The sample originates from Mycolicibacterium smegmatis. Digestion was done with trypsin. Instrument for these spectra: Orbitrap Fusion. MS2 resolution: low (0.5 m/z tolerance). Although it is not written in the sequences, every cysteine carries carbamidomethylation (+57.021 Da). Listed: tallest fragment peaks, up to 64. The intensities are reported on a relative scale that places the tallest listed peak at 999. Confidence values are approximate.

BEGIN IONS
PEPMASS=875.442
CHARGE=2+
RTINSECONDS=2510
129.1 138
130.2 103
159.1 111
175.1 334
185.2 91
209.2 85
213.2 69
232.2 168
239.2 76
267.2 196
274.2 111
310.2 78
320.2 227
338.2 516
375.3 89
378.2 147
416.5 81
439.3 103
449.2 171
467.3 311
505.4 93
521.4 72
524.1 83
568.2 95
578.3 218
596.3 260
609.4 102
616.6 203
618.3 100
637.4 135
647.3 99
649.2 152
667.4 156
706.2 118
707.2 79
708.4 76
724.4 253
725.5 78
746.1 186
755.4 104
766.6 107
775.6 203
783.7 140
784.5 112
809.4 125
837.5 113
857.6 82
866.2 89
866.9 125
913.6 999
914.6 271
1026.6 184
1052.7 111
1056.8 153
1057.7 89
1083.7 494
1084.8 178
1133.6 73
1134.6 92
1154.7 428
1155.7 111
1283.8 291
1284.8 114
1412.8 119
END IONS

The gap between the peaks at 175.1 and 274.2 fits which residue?
The two peaks differ by 99.1; this matches valine (V), residue mass 99.1.

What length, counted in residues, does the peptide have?
It has 16 residues.

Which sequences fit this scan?
EAHEEAGLPAEQLTVR
P(correct): 0.99
Also possible: none in contention

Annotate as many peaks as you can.
175.1 (y1+), 274.2 (y2+), 310.2 (a3+), 320.2 (b3-H2O+), 338.2 (b3+), 375.3 (y3+), 439.3 (a4+), 449.2 (b4-H2O+), 467.3 (b4+), 578.3 (b5-H2O+), 596.3 (b5+), 616.6 (y5+), 649.2 (b6-H2O+), 667.4 (b6+), 724.4 (b7+), 725.5 (b7+ isotope), 775.6 (y14++), 809.4 (a8+), 837.5 (b8+), 913.6 (y8+), 914.6 (y8+ isotope), 1026.6 (y9+), 1083.7 (y10+), 1084.8 (y10+ isotope), 1134.6 (b11+), 1154.7 (y11+), 1155.7 (y11+ isotope), 1283.8 (y12+), 1284.8 (y12+ isotope), 1412.8 (y13+)

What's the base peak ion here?
m/z: 913.6 | Ion: y8+ | Description: the last 8 residues (PAEQLTVR), charge 1+